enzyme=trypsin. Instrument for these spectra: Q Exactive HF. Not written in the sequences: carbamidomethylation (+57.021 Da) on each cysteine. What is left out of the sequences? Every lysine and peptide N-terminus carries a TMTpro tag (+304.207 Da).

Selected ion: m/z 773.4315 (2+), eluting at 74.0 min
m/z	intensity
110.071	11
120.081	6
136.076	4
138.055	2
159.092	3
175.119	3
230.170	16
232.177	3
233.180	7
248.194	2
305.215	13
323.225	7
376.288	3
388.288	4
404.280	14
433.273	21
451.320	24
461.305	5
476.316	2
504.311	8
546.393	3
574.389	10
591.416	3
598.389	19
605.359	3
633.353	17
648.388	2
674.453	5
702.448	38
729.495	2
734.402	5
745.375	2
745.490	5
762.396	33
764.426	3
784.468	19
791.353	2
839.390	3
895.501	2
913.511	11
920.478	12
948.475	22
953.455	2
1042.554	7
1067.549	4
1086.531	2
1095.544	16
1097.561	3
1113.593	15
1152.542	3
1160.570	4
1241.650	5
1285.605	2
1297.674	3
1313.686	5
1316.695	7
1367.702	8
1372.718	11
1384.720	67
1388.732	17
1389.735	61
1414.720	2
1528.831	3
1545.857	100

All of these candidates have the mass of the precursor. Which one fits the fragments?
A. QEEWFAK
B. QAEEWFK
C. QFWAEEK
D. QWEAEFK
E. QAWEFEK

(B)
b and y ions with a match: 4 for A, 12 for B, 4 for C, 6 for D and 6 for E.

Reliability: confident, 99%
Explained peaks:
y1	451.320
y2	598.389
y3	784.468
y4	913.511
y5	1042.554
y6	1113.593
b1	433.273
b2	504.311
b3	633.353
b4	762.396
b5	948.475
b6	1095.544
y4-H2O	895.501
b4-NH3	745.375
a2	476.316
a3	605.359
a4	734.402
a5	920.478
a6	1067.549
prec-H2O++	764.426
prec	1545.857
imm. F	120.081
imm. W	159.092
whole tag	305.215